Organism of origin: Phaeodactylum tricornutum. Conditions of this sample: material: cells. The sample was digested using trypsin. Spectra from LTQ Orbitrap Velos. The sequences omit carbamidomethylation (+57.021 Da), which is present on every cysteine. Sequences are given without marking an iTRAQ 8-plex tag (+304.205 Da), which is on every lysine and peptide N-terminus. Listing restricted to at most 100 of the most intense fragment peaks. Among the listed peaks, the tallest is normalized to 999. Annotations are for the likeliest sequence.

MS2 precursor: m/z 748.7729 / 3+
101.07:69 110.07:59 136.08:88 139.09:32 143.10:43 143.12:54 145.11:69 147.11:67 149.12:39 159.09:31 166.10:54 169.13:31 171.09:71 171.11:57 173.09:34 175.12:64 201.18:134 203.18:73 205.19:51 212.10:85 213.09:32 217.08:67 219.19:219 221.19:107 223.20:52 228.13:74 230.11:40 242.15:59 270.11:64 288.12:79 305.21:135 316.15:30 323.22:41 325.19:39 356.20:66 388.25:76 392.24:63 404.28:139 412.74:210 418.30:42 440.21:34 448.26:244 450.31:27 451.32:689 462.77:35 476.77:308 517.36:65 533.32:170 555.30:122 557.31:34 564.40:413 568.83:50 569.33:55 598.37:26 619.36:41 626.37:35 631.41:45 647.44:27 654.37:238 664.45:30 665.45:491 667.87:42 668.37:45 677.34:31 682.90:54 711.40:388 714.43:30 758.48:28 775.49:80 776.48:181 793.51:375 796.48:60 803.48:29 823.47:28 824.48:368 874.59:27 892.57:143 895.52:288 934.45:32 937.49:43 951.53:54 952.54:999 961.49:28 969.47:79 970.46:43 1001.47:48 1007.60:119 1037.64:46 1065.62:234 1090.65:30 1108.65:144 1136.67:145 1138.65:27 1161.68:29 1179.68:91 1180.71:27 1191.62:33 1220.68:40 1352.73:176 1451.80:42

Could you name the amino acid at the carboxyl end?
K, lysine.

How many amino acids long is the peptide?
16 residues long.

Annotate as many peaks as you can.
451.32,y1
564.40,y2
665.45,y3
793.51,y4
892.57,y5
1007.60,y6
1108.65,y7
1179.68,y8
392.24,b1
555.30,b2
654.37,b3
711.40,b4
824.48,b5
895.52,b6
952.54,b7
1065.62,b8
1136.67,b9
1352.73,b11
1451.80,b12
647.44,y3-H2O
775.49,y4-H2O
776.48,y4-NH3
388.25,y4-H2O++
1090.65,y7-H2O
1161.68,y8-H2O
626.37,a3
796.48,a5
143.12,GL-CO internal
171.11,GL internal
173.09,AT internal
212.10,QT-H2O internal
217.08,TD internal
228.13,VQ internal
230.11,QT internal
242.15,GLA internal
270.11,ATD-H2O internal
288.12,ATD internal
101.07,Q immonium
136.08,Y immonium
305.21,intact tag

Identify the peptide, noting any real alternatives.
SYVGLAGLATDVQTLK [confident]

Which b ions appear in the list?
b1, b2, b3, b4, b5, b6, b7, b8, b9, b11 and b12.